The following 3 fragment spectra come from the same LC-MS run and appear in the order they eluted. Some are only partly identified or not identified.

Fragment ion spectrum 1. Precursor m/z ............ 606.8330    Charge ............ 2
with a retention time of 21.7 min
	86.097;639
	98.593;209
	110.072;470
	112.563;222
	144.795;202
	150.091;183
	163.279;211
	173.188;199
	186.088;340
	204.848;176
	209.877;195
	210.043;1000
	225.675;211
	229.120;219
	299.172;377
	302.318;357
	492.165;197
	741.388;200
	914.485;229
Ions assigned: 86.097 [immonium L/I]; 186.088 [b2]; 299.172 [b3]; 914.485 [y10]
Suggested sequence: NAIIVSPDAGGAK
Certainty: 60%
Alternatives: none of these, 40%

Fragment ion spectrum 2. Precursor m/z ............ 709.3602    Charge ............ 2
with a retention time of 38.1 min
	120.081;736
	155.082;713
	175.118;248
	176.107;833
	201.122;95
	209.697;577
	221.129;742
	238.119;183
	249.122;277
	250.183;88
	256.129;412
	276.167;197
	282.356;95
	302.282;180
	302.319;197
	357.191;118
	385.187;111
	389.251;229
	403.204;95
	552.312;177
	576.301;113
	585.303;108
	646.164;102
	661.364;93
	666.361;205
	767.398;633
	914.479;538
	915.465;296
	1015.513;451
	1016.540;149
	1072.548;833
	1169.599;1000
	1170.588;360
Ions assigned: 120.081 [immonium F]; 155.082 [int(PG)]; 175.118 [y1]; 221.129 [a2]; 238.119 [int(TPG-H2O)]; 249.122 [b2]; 256.129 [int(TPG)]; 276.167 [y2]; 385.187 [b4-H2O]; 389.251 [y3]; 403.204 [b4]; 552.312 [y4]; 576.301 [y10-H2O++]; 585.303 [y10++]; 666.361 [y5]; 767.398 [y6]; 914.479 [y7]; 1015.513 [y8]; 1072.548 [y9]; 1169.599 [y10]
Suggested sequence: FTPGTFTNYITR
Certainty: 99%
Modified residues: none
Theoretical neutral mass: 1416.7038 Da
Matched intensity: 72%
Backbone bonds with an ion: 10 of 11
Protein: Small ribosomal subunit protein uS2 (RPS0, A0A9P7BVV6)

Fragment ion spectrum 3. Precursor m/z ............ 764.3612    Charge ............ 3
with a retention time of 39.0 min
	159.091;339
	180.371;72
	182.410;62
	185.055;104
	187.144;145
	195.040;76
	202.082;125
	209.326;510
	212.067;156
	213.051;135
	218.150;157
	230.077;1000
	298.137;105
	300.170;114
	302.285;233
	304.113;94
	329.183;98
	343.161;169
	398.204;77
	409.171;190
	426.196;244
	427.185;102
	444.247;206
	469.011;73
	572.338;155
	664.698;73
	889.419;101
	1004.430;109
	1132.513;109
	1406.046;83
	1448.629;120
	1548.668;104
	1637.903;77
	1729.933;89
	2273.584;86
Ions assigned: 159.091 [immonium W]; 202.082 [a2]; 212.067 [b2-H2O]; 213.051 [b2-NH3]; 218.150 [y2]; 230.077 [b2]; 298.137 [int(PEA)]; 300.170 [int(LW)]; 304.113 [int(TSD)]; 329.183 [y3-H2O]; 343.161 [b3]; 426.196 [b4-H2O]; 427.185 [b4-NH3]; 444.247 [y4]; 572.338 [y5]; 889.419 [y8]; 1132.513 [y10]
Suggested sequence: DNLTLWTSDLQDDSDKPEAK
Certainty: 90%
Modified residues: none
Theoretical neutral mass: 2290.0601 Da
Matched intensity: 60%
Backbone bonds with an ion: 7 of 19

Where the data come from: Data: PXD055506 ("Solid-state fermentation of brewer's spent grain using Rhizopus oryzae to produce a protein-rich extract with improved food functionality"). Organisms in this study: Hordeum vulgare and Rhizopus arrhizus. Brewer's spent grain, a brewing side stream, was fermented in solid state with the edible fungus Rhizopus oryzae to make a protein-rich extract for food use. Proteomics characterised the protein composition of raw and fermented spent grain and of protein extracts made from fermented and non-fermented grain, including different fermentation times. Proteins extracted in iST PreOmics Lyse buffer with focused ultrasonication, digested with the iST PreOmics kit; LC-MS/MS on a Q Exactive HF. Experimental condition: treatment: solid-state fermentation with Rhizopus oryzae; material: brewer's spent grain. Digestion: trypsin. Instrument = Q Exactive HF; fragmentation = HCD.